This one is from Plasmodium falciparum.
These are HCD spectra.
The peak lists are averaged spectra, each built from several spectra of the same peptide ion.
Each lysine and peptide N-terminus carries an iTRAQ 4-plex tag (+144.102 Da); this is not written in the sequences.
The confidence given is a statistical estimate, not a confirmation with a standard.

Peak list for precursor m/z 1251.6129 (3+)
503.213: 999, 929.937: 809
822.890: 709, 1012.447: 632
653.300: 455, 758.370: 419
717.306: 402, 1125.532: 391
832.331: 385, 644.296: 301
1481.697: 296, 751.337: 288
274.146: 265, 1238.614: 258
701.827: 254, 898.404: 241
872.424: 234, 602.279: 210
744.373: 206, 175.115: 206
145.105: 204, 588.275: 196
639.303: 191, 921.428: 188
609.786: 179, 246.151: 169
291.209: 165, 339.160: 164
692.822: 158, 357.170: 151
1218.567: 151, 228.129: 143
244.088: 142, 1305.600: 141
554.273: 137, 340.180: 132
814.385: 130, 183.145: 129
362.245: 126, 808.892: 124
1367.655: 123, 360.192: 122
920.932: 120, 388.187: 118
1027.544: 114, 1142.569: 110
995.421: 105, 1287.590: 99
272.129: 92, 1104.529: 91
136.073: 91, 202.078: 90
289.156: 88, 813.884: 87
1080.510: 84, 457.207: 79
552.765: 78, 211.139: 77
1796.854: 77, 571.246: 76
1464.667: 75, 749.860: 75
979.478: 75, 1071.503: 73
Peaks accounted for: y1 at 175.115; y2 at 289.156; y3 at 360.192; y5 at 588.275; y6 at 751.337; y7 at 898.404; y8 at 1012.447; y9 at 1125.532; y10 at 1238.614; y11 at 1367.655; y12 at 1481.697; b1 at 274.146; b2 at 388.187; b3 at 503.213; b4 at 602.279; b5 at 717.306; b6 at 832.331; b7 at 1104.529; b7++ at 552.765; b8 at 1218.567; b8++ at 609.786; b9 at 1305.600; b9++ at 653.300; b10++ at 701.827; b11++ at 758.370; b12++ at 822.890; b13++ at 872.424; b14++ at 929.937; b15++ at 979.478; y2-NH3 at 272.129; y4-NH3 at 457.207; y5-NH3 at 571.246; y8-NH3 at 995.421; y12-NH3 at 1464.667; b9-H2O at 1287.590; b9-H2O++ at 644.296; b10-H2O++ at 692.822; b11-NH3++ at 749.860; b12-H2O++ at 813.884; b12-NH3++ at 814.385; b14-H2O++ at 920.932; b14-NH3++ at 921.428; b17-NH3++ at 1071.503; a1 at 246.151; internal-PI-CO at 183.145; internal-NS at 202.078; internal-PI at 211.139; internal-NI at 228.129; internal-NE at 244.088; internal-INE-H2O at 339.160; internal-PIE at 340.180; internal-INE at 357.170; internal-PIEVD at 554.273; immonium Y at 136.073; cleaved tag at 145.105
Suggested sequence: ENDVDDKNSPIEVDVSNINELINFYNNANR (prob. 99%)
Calculated monoisotopic mass: 3751.8169 Da
Matched intensity: 91%
Backbone bonds with an ion: 26 of 29